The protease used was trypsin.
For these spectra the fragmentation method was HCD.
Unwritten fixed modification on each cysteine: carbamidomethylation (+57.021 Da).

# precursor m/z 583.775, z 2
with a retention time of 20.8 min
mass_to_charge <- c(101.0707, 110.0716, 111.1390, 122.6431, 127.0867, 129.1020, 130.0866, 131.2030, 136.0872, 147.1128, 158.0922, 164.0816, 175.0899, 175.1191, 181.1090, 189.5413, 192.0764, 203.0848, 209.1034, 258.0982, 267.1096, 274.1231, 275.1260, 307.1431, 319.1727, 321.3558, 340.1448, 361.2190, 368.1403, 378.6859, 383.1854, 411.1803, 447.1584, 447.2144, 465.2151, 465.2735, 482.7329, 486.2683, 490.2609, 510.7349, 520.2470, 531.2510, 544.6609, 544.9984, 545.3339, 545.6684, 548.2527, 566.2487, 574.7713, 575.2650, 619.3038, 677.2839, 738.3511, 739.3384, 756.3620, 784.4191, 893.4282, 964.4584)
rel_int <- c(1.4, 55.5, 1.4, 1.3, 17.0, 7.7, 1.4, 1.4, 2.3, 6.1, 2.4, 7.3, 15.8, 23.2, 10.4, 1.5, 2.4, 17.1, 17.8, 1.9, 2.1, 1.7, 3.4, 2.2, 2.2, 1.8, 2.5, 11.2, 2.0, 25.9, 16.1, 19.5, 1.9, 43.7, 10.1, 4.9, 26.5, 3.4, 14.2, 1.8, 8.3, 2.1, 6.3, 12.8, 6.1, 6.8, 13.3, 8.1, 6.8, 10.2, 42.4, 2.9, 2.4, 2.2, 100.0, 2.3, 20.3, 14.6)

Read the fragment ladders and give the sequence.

The neutral mass calculated from the precursor m/z 583.775 and charge 2+ is 1165.535 Da.

The y series is read from the C-terminus and starts from water plus a proton (19.018):
y1 175.1191: +156.1013 = R
y3 361.2190: +186.0999 = a gap, perhaps S + V
y4 490.2609: +129.0419 = E
y5 619.3038: +129.0429 = E
y6 756.3620: +137.0582 = H
y7 893.4282: +137.0662 = H
y8 964.4584: +71.0302 = A
MH+ minus the last y ion: 202.08 = a gap, perhaps A + M, or T + T

b series, read from the N-terminus, starting from a proton (1.007):
b2 203.0848: +202.0775 = a gap, perhaps A + M, or D + S, or T + T
b3 274.1231: +71.0383 = A
b4 411.1803: +137.0572 = H
b6 677.2839: +266.1036 = a gap, perhaps E + H

Putting the steps together: <202.0775>AHHEE<186.0999>R. This is not a full sequence.

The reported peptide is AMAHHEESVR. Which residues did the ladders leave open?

Gap 202.0775 -> AM (202.078)
Gap 186.0999 -> SV (186.100)
Peptide mass: 1165.530 Da (calculated).

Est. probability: 99%
Explained peaks: 175.1191 -> y1+, 361.2190 -> y3+, 490.2609 -> y4+, 619.3038 -> y5+, 756.3620 -> y6+, 378.6859 -> y6++, 893.4282 -> y7+, 447.2144 -> y7++, 964.4584 -> y8+, 482.7329 -> y8++, 548.2527 -> y9++, 203.0848 -> b2+, 274.1231 -> b3+, 411.1803 -> b4+, 677.2839 -> b6+, 158.0922 -> y1-NH3+, 738.3511 -> y6-H2O+, 739.3384 -> y6-NH3+, 175.0899 -> a2+, 383.1854 -> a4+, 574.7713 -> p-H2O++, 181.1090 -> int(AH-CO), 209.1034 -> int(AH), 267.1096 -> int(HE), 275.1260 -> int(HH), 340.1448 -> int(MAH), 110.0716 -> H immonium